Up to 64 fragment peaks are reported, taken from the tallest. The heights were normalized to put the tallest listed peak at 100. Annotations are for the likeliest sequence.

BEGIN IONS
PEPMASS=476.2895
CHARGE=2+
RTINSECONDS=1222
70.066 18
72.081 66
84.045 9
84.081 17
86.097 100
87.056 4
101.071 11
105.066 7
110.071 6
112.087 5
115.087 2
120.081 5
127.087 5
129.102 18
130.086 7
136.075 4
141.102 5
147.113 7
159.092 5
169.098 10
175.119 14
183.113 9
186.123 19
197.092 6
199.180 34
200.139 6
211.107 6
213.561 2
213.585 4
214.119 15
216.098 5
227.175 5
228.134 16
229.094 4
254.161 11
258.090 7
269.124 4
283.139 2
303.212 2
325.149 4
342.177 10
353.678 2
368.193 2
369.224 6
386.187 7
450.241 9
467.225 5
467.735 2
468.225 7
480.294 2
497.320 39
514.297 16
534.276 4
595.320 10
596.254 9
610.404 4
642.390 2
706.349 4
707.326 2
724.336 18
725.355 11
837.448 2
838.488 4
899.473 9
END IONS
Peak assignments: 70.066 = Imm-P | 84.081 = Imm-K-NH3 | 86.097 = Imm-L/I | 87.056 = Imm-N | 112.087 = Imm-R-NH3 | 129.102 = y1-H2O | 130.086 = y1-NH3 | 147.113 = y1 | 200.139 = a2 | 211.107 = b2-NH3 | 228.134 = b2 | 325.149 = b3-NH3 | 342.177 = b3 | 480.294 = y4-NH3 | 497.320 = y4 | 610.404 = y5 | 838.488 = y7
Proposed peptide: LNNIPRPK
Match probability: 0.98
Mods: none | Formula: C42H74N14O11 | Theoretical neutral mass: 950.5661 Da | Intensity explained: 40% | Bonds covered: 5 of 7 | Protein match: Uncharacterized protein (DPMN_084086, A0A9D4BI99) | Location: 189-196 | Species: Dreissena polymorpha

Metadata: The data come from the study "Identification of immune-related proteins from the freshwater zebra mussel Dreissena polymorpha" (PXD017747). Sample source (organism): Dreissena polymorpha. Enzymatic digestion was performed using trypsin. The measurements were made on Q Exactive HF.